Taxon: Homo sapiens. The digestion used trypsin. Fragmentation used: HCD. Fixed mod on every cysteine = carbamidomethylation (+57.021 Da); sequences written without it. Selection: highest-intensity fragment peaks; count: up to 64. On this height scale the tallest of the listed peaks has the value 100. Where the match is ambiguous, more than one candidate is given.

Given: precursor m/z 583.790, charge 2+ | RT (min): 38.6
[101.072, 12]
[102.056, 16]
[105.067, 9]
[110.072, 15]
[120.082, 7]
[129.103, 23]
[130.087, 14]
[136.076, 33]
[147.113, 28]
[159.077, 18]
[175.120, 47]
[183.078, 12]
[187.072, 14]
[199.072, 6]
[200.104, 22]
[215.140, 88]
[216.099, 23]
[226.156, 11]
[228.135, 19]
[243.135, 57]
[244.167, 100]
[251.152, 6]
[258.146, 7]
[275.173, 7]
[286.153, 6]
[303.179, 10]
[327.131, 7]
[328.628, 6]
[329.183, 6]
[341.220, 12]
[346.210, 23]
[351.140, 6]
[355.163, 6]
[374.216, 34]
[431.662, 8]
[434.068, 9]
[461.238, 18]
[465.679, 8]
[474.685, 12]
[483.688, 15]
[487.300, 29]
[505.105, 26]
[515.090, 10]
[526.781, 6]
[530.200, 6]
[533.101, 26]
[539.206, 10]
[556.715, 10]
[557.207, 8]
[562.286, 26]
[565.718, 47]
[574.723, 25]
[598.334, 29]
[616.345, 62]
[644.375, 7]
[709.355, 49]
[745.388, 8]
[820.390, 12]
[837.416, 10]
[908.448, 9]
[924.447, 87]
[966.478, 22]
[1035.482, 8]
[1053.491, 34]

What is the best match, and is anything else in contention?
IQ[Deamidated]SQFTDAQK (confidence 0.99)

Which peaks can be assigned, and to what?
  147.113 y1 +K
  275.173 y2 +Q
  346.210 y3 +A
  461.238 y4 +D
  562.286 y5 +T
  709.355 y6 +F
  837.416 y7 +Q
  924.447 y8 +S
  1053.491 y9 +Q[Deamidated]
  243.135 b2 +IQ[Deamidated]
  129.103 y1-H2O
  130.087 y1-NH3
  258.146 y2-NH3
  329.183 y3-NH3
  820.390 y7-NH3
  1035.482 y9-H2O
  215.140 a2
  101.072 immonium Q
  120.082 immonium F

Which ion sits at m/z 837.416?
The m/z 837.416 peak is y7, meaning the last 7 residues (QFTDAQK), charge 1+.

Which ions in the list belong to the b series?
b2.

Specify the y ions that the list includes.
y1, y2, y3, y4, y5, y6, y7, y8 and y9.